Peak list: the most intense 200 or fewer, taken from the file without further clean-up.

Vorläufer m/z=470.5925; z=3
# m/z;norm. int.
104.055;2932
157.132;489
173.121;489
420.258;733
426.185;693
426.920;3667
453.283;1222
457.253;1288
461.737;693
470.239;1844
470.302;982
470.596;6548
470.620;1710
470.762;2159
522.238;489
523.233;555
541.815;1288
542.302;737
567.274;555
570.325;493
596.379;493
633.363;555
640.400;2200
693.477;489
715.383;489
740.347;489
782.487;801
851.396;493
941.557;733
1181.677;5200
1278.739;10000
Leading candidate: MPVNEANRPLLR (confidence 90%)
PTMs: none; Elemental formula: C60H104N20O17S; Mass error: -3.7 ppm; Bonds covered: 4 of 11; Protein: PUR alpha beta gamma DNA RNA binding (T265_03421, A0A074ZVY8); Position in protein: 23-34; Species: Opisthorchis viverrini; Observed mass: 1408.756 Da; Residues whose order the peaks leave open: N4-E5, A6-R12
Peak annotations: 104.055 imm(M); 420.258 y7²⁺; 470.596 p³⁺; 541.815 y9²⁺; 1181.677 y10; 1278.739 y11

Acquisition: Sample organism: Opisthorchis viverrini. Sample details: material: 120k extracellular vesicles from adult worm excretory/secretory products; medium: RPMI 1640 with 1% glucose; extract: surface peptides (trypsin shaving). Protein digestion was performed with trypsin. Spectrometer: TripleTOF 6600.